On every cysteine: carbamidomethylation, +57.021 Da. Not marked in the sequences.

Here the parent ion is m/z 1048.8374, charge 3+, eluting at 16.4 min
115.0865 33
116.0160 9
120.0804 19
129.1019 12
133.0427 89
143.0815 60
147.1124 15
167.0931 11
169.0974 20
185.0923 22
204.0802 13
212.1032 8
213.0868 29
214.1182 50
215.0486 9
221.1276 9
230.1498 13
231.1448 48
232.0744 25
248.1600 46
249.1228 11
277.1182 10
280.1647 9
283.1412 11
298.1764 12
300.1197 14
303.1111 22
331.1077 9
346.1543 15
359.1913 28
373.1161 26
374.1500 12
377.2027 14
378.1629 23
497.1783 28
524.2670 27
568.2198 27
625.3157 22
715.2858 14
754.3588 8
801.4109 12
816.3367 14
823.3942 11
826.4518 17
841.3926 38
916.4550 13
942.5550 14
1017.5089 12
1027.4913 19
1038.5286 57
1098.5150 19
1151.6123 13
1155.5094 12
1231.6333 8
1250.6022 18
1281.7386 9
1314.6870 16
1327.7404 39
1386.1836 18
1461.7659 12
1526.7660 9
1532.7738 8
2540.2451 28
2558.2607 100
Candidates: {"AAACPDPSLSVWRPDIYFASVSETFETK": 0.90}
Monoisotopic mass: 3143.4910 Da
Error: -0.2 ppm
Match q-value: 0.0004
Measured neutral mass: 3143.490 Da
Residues whose order the peaks leave open: P5-A19, S20-V21
Annotation:
133.0427,immonium C(cam)
143.0815,b2
214.1182,b3
248.1600,y2
841.3926,y7
115.0865,a2
359.1913,y3-18
524.2670,y4
568.2198,b6-18
373.1161,internal CPD
378.1629,internal ETF
303.1111,internal AAC
625.3157,y5
120.0804,immonium F
1027.4913,y9
1386.1836,y24^2+
147.1124,y1
346.1543,a4
377.2027,y3
300.1197,internal DPS
230.1498,y2-18
374.1500,b4
129.1019,y1-18
298.1764,internal PSL
280.1647,internal PSL-18
754.3588,y6

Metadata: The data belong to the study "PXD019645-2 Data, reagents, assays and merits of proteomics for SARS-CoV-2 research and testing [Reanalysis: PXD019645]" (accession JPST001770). The peptides come from proteins digested with trypsin. These spectra were measured on Orbitrap Fusion Lumos.